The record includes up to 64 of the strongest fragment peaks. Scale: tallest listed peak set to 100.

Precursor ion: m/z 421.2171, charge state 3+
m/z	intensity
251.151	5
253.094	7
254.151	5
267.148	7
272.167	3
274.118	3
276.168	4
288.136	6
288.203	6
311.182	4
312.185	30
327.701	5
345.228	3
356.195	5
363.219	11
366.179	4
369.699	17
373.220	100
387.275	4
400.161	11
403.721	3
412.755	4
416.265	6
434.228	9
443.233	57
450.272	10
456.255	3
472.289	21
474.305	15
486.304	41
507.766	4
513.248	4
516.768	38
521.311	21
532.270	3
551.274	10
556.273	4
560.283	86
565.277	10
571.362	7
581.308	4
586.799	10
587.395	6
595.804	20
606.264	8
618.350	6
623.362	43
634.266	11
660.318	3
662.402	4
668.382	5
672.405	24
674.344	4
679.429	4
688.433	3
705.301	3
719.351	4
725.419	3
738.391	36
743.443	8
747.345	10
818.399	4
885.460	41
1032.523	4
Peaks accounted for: y2 at 276.168, y3 at 373.220, y4 at 486.304, y5 at 623.362, y5++ at 312.185, y6 at 738.391, y6++ at 369.699, y7 at 885.460, y7++ at 443.233, y8 at 1032.523, y8++ at 516.768, y9++ at 560.283, y10++ at 595.804, y3-NH3 at 356.195, y7-H2O++ at 434.228, y8-H2O++ at 507.766, y9-H2O++ at 551.274, y10-H2O++ at 586.799, HL internal at 251.151, DH internal at 253.094, DHL internal at 366.179, FDH internal at 400.161, FDHL internal at 513.248
Suggested sequence: AASFFDHLPTR 99%
Modified residues: none; Calculated monoisotopic mass: 1260.6251 Da; Precursor error: +3.4 ppm; Share of listed intensity explained: 68%; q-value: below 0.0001; Source protein: SsrA-binding protein (smpB, Q1DAN7); Species: Myxococcus xanthus; Observed mass: 1260.629 Da; Residues the ladder does not order: T10-R11

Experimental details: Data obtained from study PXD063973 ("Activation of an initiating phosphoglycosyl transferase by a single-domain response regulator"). organism=Myxococcus xanthus DK 1622. The protease used was trypsin. Setup: Orbitrap Exploris 480, HCD.